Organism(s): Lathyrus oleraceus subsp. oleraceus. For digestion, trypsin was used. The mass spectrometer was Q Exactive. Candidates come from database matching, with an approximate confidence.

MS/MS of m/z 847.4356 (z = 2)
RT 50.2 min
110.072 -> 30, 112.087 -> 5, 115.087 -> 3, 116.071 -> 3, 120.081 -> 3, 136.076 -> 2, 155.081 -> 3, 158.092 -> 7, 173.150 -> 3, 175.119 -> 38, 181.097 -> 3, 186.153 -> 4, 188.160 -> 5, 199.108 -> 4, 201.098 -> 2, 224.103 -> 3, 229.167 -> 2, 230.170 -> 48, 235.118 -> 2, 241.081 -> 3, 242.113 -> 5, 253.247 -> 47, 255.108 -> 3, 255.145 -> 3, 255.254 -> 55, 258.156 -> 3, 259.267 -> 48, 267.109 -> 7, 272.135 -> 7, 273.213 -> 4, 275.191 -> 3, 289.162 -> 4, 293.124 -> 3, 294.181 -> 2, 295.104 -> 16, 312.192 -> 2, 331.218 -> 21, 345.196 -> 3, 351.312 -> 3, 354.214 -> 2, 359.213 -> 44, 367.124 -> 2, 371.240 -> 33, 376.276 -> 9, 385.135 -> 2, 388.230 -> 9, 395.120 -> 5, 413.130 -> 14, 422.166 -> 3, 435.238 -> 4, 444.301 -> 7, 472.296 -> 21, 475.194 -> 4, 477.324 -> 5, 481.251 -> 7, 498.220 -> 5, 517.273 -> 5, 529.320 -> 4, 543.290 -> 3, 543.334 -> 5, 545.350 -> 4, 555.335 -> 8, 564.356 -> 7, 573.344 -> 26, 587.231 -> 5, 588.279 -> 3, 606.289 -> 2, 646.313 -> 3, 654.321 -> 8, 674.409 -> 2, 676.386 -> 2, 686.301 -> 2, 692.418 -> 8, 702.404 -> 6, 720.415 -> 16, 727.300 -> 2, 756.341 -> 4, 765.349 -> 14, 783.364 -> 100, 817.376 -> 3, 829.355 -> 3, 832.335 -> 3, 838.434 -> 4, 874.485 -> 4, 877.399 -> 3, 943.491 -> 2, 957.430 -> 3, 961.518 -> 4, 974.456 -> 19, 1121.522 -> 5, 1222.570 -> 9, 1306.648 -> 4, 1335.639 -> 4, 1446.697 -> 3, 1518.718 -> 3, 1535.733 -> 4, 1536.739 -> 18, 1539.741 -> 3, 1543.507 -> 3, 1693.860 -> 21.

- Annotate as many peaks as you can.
  - 230.17: tag ion
- 359.21: b1+
- 175.12: y1+
- 573.34: b3+
- 331.22: a1+
- 472.30: b2+
- 1693.86: precursor+
- 974.46: y9+
- 720.42: b4+
- 388.23: y3+
- 1222.57: y11+
- 692.42: a4+
- 555.34: b3-H2O+
- 158.09: y1-NH3+
- 444.30: a2+
- 272.14: y2-NH3+
- 702.40: b4-H2O+
- 1121.52: y10+
- 517.27: y4+
- 112.09: imm R-NH3
- 587.23: int(PGSSQ(+0.98)E)
- 242.11: int(PGS)
- 874.49: b6+
- 838.43: precursor-H2O++
- 289.16: y2+
- 545.35: a3+
- 961.52: b7+
- 1306.65: b10+
- 120.08: imm F
- 877.40: y8+
- 224.10: int(PGS-H2O)
- 957.43: y9-NH3+
- 646.31: y5+

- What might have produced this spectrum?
  (+229.16)-ELTFPGSSQ(+0.98)EVNR (0.99)

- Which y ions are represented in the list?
  y1, y2, y3, y4, y5, y8, y9, y10 and y11.

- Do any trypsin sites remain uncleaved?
  Missed sites: 0.